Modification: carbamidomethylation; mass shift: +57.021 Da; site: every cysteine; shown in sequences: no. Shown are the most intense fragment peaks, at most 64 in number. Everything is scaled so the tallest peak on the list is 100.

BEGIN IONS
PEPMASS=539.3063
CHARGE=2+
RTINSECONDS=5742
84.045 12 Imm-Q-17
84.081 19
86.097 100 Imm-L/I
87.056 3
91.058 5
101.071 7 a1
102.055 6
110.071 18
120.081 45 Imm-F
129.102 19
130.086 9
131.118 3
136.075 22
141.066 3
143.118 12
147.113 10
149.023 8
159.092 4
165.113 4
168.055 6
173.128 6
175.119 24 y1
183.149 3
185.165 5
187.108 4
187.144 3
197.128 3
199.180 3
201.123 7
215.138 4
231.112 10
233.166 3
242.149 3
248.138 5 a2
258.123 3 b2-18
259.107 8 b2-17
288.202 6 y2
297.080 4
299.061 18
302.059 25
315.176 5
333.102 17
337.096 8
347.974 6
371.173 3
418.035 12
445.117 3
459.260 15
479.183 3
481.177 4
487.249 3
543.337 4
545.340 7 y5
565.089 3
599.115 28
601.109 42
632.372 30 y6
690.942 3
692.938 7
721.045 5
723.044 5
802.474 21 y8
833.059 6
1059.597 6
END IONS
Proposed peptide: QFGISGVTLR
Match probability: 0.99
Also possible: none
Modifications: none; Calculated mass: 1076.5978 Da; Explained intensity: 38%; Protein: NEDD8-activating enzyme E1 catalytic subunit (G4LWD7); Organism: Schistosoma mansoni; Observed mass: 1076.598 Da; Stretches of unproven order: Q1-F2, G3-I4, G6-T8

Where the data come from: The origin of the sample is Schistosoma mansoni. Sample conditions: material: male posterior third (back end); time: adult, 45 days after mouse infection; sex: male. For digestion, trypsin was used.